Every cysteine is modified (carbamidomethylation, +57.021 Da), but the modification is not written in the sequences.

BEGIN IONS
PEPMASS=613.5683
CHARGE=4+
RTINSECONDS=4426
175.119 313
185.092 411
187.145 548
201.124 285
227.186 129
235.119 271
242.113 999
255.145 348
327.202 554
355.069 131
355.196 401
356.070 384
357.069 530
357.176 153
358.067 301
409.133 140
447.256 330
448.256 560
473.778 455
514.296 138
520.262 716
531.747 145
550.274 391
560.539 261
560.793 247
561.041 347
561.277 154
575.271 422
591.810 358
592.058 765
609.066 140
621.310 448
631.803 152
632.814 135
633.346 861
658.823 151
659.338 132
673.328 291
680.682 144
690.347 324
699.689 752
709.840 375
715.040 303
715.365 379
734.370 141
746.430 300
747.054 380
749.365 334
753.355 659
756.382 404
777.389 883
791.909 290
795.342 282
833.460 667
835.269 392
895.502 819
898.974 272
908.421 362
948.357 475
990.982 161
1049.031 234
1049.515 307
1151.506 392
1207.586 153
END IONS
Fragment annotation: 185.09 = b2; 242.11 = b3; 255.15 = y2; 327.20 = a4; 355.20 = b4; 357.18 = internal IQD; 473.78 = y8^2; 520.26 = y4; 575.27 = b14^2; 591.81 = y24^4; 592.06 = y24^4 13C; 609.07 = prec-18^4; 631.80 = b15^2; 633.35 = y5; 680.68 = y20^3; 690.35 = b22^3; 699.69 = y21^3; 746.43 = y6; 753.36 = b17^2; 756.38 = y23^3; 833.46 = y7; 898.97 = y17^2; 1049.03 = y21^2
Peptide call: SPGLGGGEGGSHGVIQDLSILHQHV
Estimated probability: 99%
Other possibilities: n/a
Mods: none | Precursor mass error: +5.6 ppm | Matched intensity: 44% | Bonds covered: 15 of 24

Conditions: The sample was prepared from Homo sapiens. Fragmentation: HCD.